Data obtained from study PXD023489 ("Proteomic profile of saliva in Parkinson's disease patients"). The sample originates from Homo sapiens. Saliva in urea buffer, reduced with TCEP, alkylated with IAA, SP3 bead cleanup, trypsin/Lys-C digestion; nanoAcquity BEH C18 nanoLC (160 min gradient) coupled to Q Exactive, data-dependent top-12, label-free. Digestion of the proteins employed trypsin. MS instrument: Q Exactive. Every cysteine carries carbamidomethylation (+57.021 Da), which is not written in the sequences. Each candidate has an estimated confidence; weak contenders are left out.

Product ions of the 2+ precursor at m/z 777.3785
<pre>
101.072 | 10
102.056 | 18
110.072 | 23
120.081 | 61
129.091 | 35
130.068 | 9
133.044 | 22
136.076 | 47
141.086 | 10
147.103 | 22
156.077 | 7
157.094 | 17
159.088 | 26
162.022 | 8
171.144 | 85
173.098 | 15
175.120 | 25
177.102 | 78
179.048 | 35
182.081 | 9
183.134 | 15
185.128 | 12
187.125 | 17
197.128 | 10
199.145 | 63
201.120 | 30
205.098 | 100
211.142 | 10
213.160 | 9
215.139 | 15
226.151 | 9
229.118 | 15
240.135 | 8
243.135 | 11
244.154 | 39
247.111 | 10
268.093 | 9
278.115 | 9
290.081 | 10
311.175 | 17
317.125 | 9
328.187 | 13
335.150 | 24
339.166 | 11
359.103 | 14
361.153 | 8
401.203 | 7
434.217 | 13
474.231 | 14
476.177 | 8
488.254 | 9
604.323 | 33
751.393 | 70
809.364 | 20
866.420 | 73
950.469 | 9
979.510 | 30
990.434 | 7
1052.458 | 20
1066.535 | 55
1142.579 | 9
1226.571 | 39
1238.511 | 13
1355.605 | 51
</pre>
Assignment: VVECSLDFGLVCR
Est. probability: 0.99
Theoretical neutral mass: 1552.7378 Da | Explained intensity: 39% | Bonds covered: 10 of 12 | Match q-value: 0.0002 | Protein: Mucin-5B (MUC5B, Q9HC84) | Termini: one end was not made by the enzyme
Ion assignments: [(102.056, "immonium E"), (120.081, "immonium F"), (133.044, "immonium C(cam)"), (175.120, "y1"), (199.145, "b2"), (328.187, "b3"), (335.150, "y2"), (361.153, "int. CSL"), (434.217, "y3"), (604.323, "y5"), (751.393, "y6"), (866.420, "y7"), (979.510, "y8"), (1066.535, "y9"), (1226.571, "y10"), (1355.605, "y11")]